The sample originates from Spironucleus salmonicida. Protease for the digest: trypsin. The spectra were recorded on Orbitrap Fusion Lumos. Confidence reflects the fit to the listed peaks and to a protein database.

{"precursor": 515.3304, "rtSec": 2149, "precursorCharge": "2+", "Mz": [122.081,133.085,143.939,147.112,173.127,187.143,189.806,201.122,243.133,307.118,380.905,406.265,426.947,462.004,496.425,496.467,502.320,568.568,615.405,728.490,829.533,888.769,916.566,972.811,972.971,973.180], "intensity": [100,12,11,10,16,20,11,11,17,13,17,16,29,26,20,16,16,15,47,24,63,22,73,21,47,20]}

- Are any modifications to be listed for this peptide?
  No reportable modification.

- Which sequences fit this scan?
  1) LSTLLELLK | 0.99

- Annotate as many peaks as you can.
  147.11 y1 | 173.13 a2 | 201.12 b2 | 406.27 y7-18(2+) | 502.32 y4 | 615.41 y5 | 728.49 y6 | 829.53 y7 | 916.57 y8

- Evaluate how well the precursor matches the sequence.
  Theoretical m/z 515.3314; mass error -1.8 ppm.

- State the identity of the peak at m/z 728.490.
  mz=728.490; ion=y6; description=the last 6 residues (LLELLK), charge 1+